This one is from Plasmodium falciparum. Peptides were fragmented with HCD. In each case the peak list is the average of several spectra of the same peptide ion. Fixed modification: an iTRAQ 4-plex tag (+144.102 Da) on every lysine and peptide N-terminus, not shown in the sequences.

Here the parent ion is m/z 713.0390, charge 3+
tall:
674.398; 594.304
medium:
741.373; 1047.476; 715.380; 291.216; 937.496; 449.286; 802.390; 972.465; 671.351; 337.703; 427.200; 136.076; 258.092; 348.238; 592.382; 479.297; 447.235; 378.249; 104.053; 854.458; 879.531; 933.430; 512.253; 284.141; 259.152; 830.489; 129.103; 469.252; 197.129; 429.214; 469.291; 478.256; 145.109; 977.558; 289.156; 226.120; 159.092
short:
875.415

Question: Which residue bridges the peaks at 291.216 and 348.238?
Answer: The interval measures 57.022 and matches glycine (G), residue mass 57.021.

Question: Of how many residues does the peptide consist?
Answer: Number of residues: 17.

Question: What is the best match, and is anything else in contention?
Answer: NPLSDMMNIFGVPQTGK, probability 99%

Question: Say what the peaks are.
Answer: 104.053 = Imm-M, 145.109 = tag ion, 197.129 = internal-VP, 226.120 = internal-PQ, 259.152 = b1, 291.216 = y1, 337.703 = y5(2+), 348.238 = y2, 449.286 = y3, 469.291 = b3, 671.351 = b5, 674.398 = y5, 802.390 = b6, 830.489 = y7, 933.430 = b7, 977.558 = y8, 1047.476 = b8